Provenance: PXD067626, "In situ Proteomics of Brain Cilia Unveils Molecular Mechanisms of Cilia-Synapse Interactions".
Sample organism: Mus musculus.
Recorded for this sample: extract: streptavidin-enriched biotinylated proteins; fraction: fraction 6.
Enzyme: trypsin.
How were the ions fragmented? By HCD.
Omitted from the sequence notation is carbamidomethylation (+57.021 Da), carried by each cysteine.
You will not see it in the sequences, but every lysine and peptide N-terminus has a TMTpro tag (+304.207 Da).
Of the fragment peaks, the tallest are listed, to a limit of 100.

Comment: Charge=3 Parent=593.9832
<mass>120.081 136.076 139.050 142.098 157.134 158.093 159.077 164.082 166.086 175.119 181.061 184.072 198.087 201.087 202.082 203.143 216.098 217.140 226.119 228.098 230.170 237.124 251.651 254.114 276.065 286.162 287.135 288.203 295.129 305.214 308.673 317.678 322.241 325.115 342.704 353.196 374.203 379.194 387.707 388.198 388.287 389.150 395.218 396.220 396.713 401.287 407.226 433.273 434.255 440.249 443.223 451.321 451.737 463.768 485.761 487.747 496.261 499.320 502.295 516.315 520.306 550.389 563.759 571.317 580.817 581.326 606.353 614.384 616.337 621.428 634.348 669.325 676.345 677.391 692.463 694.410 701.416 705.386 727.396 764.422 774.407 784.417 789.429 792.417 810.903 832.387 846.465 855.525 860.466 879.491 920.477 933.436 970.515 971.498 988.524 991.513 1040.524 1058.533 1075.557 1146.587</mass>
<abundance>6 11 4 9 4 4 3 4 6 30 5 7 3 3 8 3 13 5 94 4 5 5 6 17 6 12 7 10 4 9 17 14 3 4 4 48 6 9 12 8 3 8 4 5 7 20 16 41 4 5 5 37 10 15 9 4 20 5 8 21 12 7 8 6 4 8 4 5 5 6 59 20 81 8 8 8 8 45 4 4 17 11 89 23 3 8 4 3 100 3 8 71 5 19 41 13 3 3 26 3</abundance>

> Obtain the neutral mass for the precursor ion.
Applying (m/z − 1.00728) × 3 yields 1778.928 Da.

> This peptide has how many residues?
Number of residues: 13.

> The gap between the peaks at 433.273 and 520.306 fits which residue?
Taking the difference yields 87.033, in agreement with serine (S), residue mass 87.032.

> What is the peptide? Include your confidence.
QSNASQALCDIIR
Estimated confidence: 99%
Other candidates: none in contention

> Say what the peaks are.
158.093 (y1-NH3) | 159.077 (internal-AS) | 175.119 (y1) | 184.072 (internal-SN-H2O) | 198.087 (internal-SQ-H2O) | 202.082 (internal-SN) | 216.098 (internal-SQ) | 276.065 (internal-CD) | 287.135 (internal-ASQ) | 288.203 (y2) | 305.214 (tag ion) | 389.150 (internal-LCD) | 395.218 (y6++) | 401.287 (y3) | 433.273 (b1) | 485.761 (y8-H2O++) | 502.295 (b2-H2O) | 516.315 (y4) | 520.306 (b2) | 606.353 (a3) | 616.337 (b3-H2O) | 634.348 (b3) | 676.345 (y5) | 677.391 (a4) | 705.386 (b4) | 764.422 (a5) | 774.407 (b5-H2O) | 789.429 (y6) | 792.417 (b5) | 860.466 (y7) | 920.477 (b6) | 970.515 (y8-H2O) | 971.498 (y8-NH3) | 988.524 (y8) | 991.513 (b7) | 1058.533 (y9-NH3) | 1075.557 (y9) | 1146.587 (y10)

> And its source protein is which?
Serine/threonine-protein phosphatase 6 regulatory subunit 2 (Ppp6r2, Q8R3Q2), residues 208 to 220.

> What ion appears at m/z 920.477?
The ion at m/z 920.477 is b6, corresponding to the first 6 residues (QSNASQ), charge 1+.

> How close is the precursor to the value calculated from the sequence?
m/z calculated: 593.9829. Resulting error: +0.4 ppm.